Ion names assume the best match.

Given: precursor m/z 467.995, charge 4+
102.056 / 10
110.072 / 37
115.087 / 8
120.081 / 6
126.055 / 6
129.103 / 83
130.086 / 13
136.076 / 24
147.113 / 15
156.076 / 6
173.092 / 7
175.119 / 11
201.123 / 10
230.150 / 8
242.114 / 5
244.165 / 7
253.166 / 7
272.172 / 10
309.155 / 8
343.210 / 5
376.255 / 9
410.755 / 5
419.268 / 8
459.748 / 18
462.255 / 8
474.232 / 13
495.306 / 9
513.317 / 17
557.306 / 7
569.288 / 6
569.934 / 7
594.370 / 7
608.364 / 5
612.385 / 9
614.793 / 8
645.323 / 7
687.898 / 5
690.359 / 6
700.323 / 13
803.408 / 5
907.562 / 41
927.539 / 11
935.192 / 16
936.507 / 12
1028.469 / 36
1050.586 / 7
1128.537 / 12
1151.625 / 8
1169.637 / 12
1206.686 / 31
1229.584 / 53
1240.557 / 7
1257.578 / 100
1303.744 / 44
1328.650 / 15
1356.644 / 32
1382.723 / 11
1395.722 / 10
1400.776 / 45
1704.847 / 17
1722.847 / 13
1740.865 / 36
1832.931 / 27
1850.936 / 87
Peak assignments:
mz,ion
102.06,Imm-E
110.07,Imm-H
129.10,y1-H2O
130.09,y1-NH3
147.11,y1
376.26,y3
474.23,b4
495.31,y4-H2O
513.32,y4
594.37,y5-H2O
612.39,y5
700.32,b6
1128.54,b10
1151.63,y10-H2O
1169.64,y10
1229.58,a11
1240.56,b11-NH3
1257.58,b11
1328.65,a12
1356.64,b12
1395.72,y12
1704.85,b15-H2O
1722.85,b15
Suggested sequence: RETSPEQRGSEVHTKK (confidence 90%)
Mods: none | Chemical formula: C76H129N27O28 | Backbone bonds with an ion: 7 of 15 | Source protein: Desmin (Des, P31001) | Residues: 428-443 | Precursor neutral mass: 1867.951 Da

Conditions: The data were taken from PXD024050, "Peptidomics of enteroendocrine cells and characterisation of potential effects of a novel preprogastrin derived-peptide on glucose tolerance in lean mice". Sample: Mus musculus. The peptides were analyzed without enzymatic digestion. Tandem mass spectra were obtained on Q Exactive.